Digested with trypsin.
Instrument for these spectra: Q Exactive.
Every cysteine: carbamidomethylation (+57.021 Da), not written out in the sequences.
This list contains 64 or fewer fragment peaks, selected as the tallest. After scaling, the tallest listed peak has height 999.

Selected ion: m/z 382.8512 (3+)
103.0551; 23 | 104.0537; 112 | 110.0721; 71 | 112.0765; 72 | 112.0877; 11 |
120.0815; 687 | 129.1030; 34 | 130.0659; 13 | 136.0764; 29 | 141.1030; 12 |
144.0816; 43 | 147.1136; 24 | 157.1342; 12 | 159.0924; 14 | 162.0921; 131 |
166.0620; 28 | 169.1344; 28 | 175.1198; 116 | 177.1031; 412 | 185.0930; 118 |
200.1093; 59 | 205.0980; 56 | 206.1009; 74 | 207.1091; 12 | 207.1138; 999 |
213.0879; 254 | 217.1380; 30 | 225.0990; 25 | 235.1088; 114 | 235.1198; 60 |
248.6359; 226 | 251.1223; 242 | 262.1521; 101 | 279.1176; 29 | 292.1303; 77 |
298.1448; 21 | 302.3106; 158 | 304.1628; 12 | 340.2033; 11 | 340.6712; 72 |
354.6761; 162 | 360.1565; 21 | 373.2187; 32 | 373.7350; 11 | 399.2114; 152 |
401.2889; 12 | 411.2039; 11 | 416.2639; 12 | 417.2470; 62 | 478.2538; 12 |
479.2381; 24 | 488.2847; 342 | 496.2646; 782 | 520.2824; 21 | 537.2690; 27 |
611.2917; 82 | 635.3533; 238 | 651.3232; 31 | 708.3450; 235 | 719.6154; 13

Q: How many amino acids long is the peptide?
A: Residues: 10.

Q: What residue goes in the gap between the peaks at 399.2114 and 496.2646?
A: The residue matching the gap of 97.0532 is proline (P), residue mass 97.0528.

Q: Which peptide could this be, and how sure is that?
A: SFGFPDPHSR [confident]

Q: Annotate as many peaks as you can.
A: 110.0721 = imm. H | 112.0877 = imm. R-NH3 | 120.0815 = imm. F | 175.1198 = y1 | 177.1031 = internal FG-CO | 185.0930 = internal PD-CO | 200.1093 = y3++ | 205.0980 = internal FG | 207.1138 = a2 | 213.0879 = internal PD | 225.0990 = internal HS | 235.1088 = b2 | 235.1198 = internal PH | 248.6359 = y4++ | 262.1521 = y2 | 292.1303 = b3 | 354.6761 = y6++ | 360.1565 = internal FPD | 399.2114 = y3 | 478.2538 = y4-H2O | 479.2381 = y4-NH3 | 496.2646 = y4 | 611.2917 = y5 | 708.3450 = y6

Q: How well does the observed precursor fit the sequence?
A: The theoretical m/z is 382.8491, which gives an error of +5.5 ppm.